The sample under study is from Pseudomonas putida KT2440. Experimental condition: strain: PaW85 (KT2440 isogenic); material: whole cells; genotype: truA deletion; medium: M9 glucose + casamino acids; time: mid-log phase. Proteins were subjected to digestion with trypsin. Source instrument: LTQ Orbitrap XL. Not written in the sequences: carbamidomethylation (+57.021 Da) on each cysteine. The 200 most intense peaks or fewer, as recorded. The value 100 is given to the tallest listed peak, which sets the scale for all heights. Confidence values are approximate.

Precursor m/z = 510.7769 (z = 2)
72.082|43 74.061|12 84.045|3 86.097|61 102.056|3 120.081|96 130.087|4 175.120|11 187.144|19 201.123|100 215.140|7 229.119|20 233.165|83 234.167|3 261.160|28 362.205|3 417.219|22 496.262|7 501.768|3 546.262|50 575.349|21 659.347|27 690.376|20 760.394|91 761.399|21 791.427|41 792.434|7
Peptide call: FLTIEGQGR (confident)
Mods: none; Theoretical neutral mass: 1019.5400 Da; Bond coverage: 5 of 8; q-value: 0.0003; From protein: Putative NAD(P)H nitroreductase (PP_4506, Q88EF9); Order taken from the database: F1-L2, G6-G8
Interpreted peaks:
mz,ion
74.061,Imm-T
84.045,Imm-E-H2O
86.097,Imm-L/I
102.056,Imm-E
120.081,Imm-F
175.120,y1
187.144,internal LT-CO
215.140,internal LT
233.165,a2
234.167,a2 isotope
261.160,b2
362.205,b3
417.219,y4
501.768,prec-H2O^2+
546.262,y5
659.347,y6
760.394,y7
761.399,y7 isotope